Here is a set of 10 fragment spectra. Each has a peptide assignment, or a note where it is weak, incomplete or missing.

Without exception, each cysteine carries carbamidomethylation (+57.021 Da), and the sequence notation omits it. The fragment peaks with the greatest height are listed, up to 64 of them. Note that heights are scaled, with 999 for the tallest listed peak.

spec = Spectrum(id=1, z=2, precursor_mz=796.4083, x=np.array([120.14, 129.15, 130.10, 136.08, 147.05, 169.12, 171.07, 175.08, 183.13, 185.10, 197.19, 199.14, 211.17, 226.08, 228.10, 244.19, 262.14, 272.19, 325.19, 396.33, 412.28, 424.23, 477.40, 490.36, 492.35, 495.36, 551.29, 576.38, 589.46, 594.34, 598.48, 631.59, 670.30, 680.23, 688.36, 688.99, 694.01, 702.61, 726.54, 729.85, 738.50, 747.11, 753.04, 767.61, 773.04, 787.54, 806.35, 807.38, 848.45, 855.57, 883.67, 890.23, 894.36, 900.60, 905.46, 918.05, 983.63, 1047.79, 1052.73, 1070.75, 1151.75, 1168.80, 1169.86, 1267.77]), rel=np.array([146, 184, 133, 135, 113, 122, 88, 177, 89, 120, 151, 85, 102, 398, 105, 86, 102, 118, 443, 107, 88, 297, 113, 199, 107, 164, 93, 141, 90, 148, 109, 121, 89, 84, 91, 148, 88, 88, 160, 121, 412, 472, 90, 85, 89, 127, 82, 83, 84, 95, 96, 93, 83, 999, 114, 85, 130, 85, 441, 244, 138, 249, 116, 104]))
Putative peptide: VPQVST[+79.9663]PTLVEVSR 0.95
Assignments: 900.60: y8 | 325.19: b3 | 424.23: b4 | 1168.80: y10 | 1070.75: y10-H3PO4 | 490.36: y4 | 175.08: y1 | 197.19: b2 | 594.34: b6-H3PO4 | 983.63: y9-H3PO4 | 787.54: parent-H2O²⁺ | 169.12: a2 | 905.46: b9-H3PO4 | 396.33: a4 | 1267.77: y11 | 262.14: y2 | 589.46: y5 | 702.61: y6 | 244.19: y2-H2O

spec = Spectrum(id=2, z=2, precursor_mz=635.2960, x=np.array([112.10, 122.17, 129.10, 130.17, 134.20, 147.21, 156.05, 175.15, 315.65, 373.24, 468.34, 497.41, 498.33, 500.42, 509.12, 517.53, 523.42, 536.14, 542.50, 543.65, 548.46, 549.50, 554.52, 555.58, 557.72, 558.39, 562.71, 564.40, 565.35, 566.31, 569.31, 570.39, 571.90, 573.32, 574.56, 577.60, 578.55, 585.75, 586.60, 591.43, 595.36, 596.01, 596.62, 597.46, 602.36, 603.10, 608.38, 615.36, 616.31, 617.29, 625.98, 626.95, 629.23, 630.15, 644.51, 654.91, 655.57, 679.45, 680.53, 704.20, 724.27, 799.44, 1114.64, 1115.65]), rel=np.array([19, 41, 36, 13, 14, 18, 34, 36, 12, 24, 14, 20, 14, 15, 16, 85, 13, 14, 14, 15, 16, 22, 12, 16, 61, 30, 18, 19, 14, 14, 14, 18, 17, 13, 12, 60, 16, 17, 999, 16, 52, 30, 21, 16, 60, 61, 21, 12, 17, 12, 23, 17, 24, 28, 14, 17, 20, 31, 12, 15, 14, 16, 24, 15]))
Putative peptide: GDS[+79.9663]LIKQGESR 0.75; else GDSLIKQGES[+79.9663]R 0.25
Same sequence; the site is what is uncertain.
Assignments (best match): 586.60: parent-H3PO4²⁺ | 557.72: y10-H3PO4²⁺ | 175.15: y1 | 156.05: b2-NH3 | 1114.64: y10-H3PO4 | 373.24: y3-H2O | 549.50: y9²⁺ | 1115.65: y10-H3PO4 M+1 | 468.34: b5-H3PO4

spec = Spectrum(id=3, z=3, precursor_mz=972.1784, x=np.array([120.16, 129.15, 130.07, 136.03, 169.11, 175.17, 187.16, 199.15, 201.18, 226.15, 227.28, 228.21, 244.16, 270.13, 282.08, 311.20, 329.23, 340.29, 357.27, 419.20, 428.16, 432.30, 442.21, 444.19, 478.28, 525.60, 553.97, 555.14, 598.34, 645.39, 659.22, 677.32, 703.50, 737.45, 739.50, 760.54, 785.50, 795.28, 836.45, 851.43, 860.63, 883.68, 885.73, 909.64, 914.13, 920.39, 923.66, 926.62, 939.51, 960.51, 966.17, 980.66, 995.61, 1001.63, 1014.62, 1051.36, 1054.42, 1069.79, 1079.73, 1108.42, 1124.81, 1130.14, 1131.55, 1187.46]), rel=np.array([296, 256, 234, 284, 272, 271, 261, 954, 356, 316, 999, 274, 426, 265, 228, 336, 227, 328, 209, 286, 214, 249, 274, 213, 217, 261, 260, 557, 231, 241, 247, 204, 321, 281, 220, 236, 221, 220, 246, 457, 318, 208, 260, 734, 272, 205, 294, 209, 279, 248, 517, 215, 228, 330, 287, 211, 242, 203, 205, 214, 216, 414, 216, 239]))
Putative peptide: ILLSQTTGVAIPLHASS[+79.9663]LDDVSLASTPK 0.45; else ILLSQTTGVAIPLHAS[+79.9663]SLDDVSLASTPK 0.35; else ILLSQTTGVAIPLHASSLDDVS[+79.9663]LASTPK 0.15
Same sequence; the site is what is uncertain.
Assignments (best match): 227.28: b2 | 199.15: a2 | 909.64: y17²⁺ | 555.14: b5 | 966.17: y18²⁺ | 244.16: y2 | 1130.14: y22²⁺ | 1001.63: y19²⁺ | 340.29: b3 | 703.50: y7 | 860.63: y17-H3PO4²⁺ or y16²⁺ | 226.15: y2-H2O | 1014.62: y10-H2O | 939.51: parent-H3PO4³⁺ | 885.73: b17²⁺ | 129.15: y1-H2O | 432.30: y4 | 836.45: b17-H3PO4²⁺ | 785.50: y8-NH3 | 739.50: b7-H2O | 1051.36: y20²⁺ | 1079.73: y21²⁺ or b11-H2O

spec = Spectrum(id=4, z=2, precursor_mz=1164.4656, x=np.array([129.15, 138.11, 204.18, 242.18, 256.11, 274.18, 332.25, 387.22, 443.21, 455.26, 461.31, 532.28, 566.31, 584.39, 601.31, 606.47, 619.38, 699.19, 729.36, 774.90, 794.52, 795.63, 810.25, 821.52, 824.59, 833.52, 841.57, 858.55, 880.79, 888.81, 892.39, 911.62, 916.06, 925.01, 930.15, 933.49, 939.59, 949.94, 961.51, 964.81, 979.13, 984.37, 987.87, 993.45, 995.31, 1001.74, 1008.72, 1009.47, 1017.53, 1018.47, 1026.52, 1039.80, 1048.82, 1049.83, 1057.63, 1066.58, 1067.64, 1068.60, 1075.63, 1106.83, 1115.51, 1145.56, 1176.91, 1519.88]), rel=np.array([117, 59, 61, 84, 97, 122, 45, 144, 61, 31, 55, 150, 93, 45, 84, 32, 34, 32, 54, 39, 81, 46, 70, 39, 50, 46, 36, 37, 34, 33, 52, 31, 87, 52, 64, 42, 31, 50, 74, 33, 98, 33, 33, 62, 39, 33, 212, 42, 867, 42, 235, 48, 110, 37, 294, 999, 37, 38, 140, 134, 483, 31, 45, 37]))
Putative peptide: SSVLKS[+79.9663]KEES[+79.9663]HEQS[+79.9663]AEQGK 0.95
Assignments: 1115.51: parent-H3PO4²⁺ | 532.28: y5 | 387.22: b4 | 274.18: b3 | 129.15: y1-H2O | 979.13: y16-H3PO4²⁺ | 256.11: b3-H2O | 601.31: y6-H3PO4 | 204.18: y2 | 443.21: y4-H2O | 461.31: y4 | 729.36: y7-H3PO4 | 949.94: b16-H3PO4²⁺ | 584.39: b6-H3PO4 | 332.25: y3 | 995.31: y9-H3PO4 | 774.90: y13-H3PO4²⁺ | 1068.60: b9 | 841.57: b8-H3PO4 | 699.19: y6 | 939.59: b8

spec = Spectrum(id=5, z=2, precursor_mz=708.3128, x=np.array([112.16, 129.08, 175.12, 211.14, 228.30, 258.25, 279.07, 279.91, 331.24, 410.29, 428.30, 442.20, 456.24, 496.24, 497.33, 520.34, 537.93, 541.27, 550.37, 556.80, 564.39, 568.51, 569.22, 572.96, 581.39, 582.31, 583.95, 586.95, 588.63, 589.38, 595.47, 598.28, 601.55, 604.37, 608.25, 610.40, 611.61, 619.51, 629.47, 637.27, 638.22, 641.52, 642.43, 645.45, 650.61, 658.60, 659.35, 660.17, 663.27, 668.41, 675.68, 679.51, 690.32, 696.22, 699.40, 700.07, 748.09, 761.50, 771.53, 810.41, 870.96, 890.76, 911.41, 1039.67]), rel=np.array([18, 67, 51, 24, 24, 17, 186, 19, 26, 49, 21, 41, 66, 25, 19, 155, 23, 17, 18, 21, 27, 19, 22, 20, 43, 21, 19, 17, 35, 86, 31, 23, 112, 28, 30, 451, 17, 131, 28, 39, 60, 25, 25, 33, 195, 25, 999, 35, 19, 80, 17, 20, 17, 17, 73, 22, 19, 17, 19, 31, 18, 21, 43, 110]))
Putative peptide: AGLSDGSKDKDS[+79.9663]R 0.50; else AGLS[+79.9663]DGSKDKDSR 0.25
Same sequence; the site is what is uncertain.
Assignments (best match): 659.35: parent-H3PO4²⁺ | 129.08: b2 | 175.12: y1 | 595.47: y11-H3PO4²⁺ | 810.41: y6-H2O

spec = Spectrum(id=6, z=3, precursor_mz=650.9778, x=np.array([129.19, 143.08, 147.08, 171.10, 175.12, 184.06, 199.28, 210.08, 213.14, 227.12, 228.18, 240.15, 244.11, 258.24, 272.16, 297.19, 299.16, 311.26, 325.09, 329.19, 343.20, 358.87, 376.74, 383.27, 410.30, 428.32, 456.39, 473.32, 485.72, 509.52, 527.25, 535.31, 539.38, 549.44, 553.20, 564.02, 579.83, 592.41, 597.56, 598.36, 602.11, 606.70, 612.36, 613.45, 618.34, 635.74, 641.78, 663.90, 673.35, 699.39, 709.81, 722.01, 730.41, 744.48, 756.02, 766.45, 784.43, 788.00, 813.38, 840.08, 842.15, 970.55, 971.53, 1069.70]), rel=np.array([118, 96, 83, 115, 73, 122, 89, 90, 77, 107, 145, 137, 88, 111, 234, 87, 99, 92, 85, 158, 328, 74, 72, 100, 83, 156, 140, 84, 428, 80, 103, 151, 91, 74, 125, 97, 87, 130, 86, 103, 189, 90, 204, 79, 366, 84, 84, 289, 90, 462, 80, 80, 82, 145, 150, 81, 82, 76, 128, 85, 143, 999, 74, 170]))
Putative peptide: S[+79.9663]TGDIAGTVVPETNKEPR 0.65; else ST[+79.9663]GDIAGTVVPETNKEPR 0.30
Same sequence; the site is what is uncertain.
Assignments (best match): 970.55: y8 | 699.39: y13²⁺ | 485.72: y8²⁺ | 618.34: parent-H3PO4³⁺ | 343.20: b4-H3PO4 | 663.90: y12²⁺ | 272.16: y2 | 1069.70: y9 | 535.31: y9²⁺ | 756.02: y14²⁺ | 744.48: y6 | 228.18: b3-H3PO4 | 842.15: y16²⁺ | 456.39: b5-H3PO4 | 813.38: y15²⁺ | 171.10: b2-H3PO4 | 527.25: b6-H3PO4 | 383.27: y3-H2O | 840.08: b17-H3PO4²⁺ | 635.74: y11²⁺ | 784.43: b9-H3PO4 | 971.53: y8 M+1 | 175.12: y1

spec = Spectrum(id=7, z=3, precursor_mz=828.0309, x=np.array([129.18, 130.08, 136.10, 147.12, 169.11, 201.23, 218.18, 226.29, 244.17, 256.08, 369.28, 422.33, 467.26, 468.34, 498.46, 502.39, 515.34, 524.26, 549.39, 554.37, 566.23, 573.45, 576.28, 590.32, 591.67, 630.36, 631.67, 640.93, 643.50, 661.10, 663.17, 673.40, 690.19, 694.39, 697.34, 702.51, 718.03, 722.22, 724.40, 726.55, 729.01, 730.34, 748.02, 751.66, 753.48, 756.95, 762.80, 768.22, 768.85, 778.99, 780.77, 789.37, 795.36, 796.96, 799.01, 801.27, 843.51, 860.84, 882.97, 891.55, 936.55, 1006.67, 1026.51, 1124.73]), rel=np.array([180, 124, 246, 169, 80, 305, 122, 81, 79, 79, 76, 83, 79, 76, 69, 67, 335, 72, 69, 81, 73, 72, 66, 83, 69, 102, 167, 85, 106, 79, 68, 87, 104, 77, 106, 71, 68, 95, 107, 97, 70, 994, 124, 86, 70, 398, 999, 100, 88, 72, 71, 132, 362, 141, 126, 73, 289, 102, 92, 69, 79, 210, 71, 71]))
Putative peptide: S[+79.9663]TES[+79.9663]VKSTVS[+79.9663]ETYLSKPSIAK 0.30; else ST[+79.9663]ES[+79.9663]VKSTVS[+79.9663]ETYLSKPSIAK 0.20; else S[+79.9663]T[+79.9663]ESVKSTVS[+79.9663]ETYLSKPSIAK 0.20; else S[+79.9663]TES[+79.9663]VKST[+79.9663]VSETYLSKPSIAK 0.05
Same sequence; the site is what is uncertain.
Assignments (best match): 730.34: y7 | 795.36: parent-H3PO4³⁺ | 515.34: y5 | 201.23: y2-NH3 | 843.51: y8 | 136.10: immonium Y | 1006.67: y9 | 129.18: y1-H2O | 147.12: y1 | 796.96: y15-H3PO4²⁺ | 218.18: y2 | 643.50: y6 | 422.33: y8²⁺ | 554.37: y10²⁺ | 467.26: b4-H3PO4 | 694.39: b6-H3PO4 | 566.23: b5-H3PO4 | 702.51: y12²⁺ | 753.48: y14-H3PO4²⁺

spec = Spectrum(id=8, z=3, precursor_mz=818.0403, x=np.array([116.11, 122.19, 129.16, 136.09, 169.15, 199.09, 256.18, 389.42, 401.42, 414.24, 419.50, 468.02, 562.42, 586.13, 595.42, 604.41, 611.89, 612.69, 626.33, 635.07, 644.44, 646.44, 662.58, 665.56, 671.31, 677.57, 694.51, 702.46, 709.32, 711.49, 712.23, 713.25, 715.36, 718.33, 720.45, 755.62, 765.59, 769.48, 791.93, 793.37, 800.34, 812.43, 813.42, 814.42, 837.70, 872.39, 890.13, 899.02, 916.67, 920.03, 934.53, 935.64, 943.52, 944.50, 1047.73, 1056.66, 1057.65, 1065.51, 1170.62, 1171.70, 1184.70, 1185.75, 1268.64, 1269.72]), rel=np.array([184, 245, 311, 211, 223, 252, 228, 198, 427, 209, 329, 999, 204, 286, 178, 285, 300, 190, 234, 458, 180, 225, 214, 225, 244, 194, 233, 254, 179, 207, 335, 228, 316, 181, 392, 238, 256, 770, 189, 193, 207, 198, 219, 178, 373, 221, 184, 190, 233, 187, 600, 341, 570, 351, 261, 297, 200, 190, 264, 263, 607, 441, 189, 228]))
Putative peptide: LYHPDSTELQPASSLTSGS[+79.9663]PER 0.80; else LYHPDSTELQPASSLTS[+79.9663]GSPER 0.20
Same sequence; the site is what is uncertain.
Assignments (best match): 1184.70: b10 | 943.52: b8 | 635.07: y12²⁺ | 1185.75: b10 M+1 | 401.42: y3 | 720.45: b13²⁺ | 944.50: b8 M+1 | 712.23: y6 | 715.36: y7-H3PO4 | 1056.66: b9 | 586.13: y12-H3PO4²⁺ or y11²⁺ | 626.33: b5 | 256.18: b4²⁺ | 813.42: y7 | 136.09: immonium Y | 414.24: b3 | 711.49: b13-H2O²⁺ | 1057.65: b9 M+1 | 812.43: parent-H2O³⁺ | 1268.64: y12

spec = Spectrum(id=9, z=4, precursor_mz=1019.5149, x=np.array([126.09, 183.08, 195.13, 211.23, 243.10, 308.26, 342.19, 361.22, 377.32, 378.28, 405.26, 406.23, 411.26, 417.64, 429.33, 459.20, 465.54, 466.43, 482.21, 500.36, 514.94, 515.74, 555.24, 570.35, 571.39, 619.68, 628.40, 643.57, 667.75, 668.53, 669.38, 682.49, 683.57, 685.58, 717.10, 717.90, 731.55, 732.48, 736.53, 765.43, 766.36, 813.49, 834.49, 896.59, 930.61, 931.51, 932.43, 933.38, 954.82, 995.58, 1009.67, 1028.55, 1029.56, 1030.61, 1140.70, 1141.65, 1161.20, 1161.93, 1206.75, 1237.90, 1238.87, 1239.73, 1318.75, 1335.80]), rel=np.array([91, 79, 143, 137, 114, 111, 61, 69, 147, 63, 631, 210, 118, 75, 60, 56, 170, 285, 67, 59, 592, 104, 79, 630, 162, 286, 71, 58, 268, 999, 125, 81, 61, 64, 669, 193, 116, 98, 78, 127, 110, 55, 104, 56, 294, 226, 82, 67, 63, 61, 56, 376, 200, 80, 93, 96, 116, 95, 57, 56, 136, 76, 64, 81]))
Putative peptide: no confident match

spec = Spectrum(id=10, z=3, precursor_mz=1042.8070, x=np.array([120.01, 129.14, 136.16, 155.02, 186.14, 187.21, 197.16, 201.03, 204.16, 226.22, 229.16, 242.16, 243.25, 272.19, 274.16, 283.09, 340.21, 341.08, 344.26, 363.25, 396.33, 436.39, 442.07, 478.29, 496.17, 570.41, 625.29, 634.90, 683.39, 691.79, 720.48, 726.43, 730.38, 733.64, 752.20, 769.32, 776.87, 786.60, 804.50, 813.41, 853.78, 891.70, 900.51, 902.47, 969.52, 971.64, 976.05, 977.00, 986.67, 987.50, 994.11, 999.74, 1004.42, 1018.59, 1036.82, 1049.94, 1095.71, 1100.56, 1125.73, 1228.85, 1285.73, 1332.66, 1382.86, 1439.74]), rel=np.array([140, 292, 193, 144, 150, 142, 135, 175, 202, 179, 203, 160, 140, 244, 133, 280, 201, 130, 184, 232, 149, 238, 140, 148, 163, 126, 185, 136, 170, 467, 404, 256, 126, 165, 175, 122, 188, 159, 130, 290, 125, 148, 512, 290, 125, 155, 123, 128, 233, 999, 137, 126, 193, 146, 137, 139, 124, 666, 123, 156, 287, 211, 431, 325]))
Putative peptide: KIS[+79.9663]ENSYSLDDLEIGPGQLSSSTFDSEK 0.50; else KISENS[+79.9663]YSLDDLEIGPGQLSSSTFDSEK 0.35; else KISENSYS[+79.9663]LDDLEIGPGQLSSSTFDSEK 0.15
Same sequence; the site is what is uncertain.
Assignments (best match): 987.50: y9 | 1100.56: y10 | 900.51: y8 | 691.79: y13²⁺ | 1382.86: b25²⁺ or y13 | 720.48: y14²⁺ | 1439.74: y14 | 129.14: y1-H2O | 813.41: y7 | 902.47: b7 | 1285.73: y12 | 726.43: y6 | 363.25: y3 | 1332.66: b11 | 136.16: immonium Y | 776.87: y15²⁺ | 625.29: y5 | 242.16: b2 | 478.29: y4 | 120.01: immonium F | 804.50: b7-H3PO4 | 969.52: y9-H2O

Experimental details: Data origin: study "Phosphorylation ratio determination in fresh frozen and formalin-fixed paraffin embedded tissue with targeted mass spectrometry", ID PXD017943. Sample source (organism): Homo sapiens. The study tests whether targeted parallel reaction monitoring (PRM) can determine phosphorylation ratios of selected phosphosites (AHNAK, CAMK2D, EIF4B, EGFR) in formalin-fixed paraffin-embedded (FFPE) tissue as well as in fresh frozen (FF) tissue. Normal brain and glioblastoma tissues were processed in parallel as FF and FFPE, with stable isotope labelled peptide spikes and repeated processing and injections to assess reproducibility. Source instrument: Orbitrap Fusion Lumos. Fragments were measured at unit resolution, so match them within 0.5 m/z.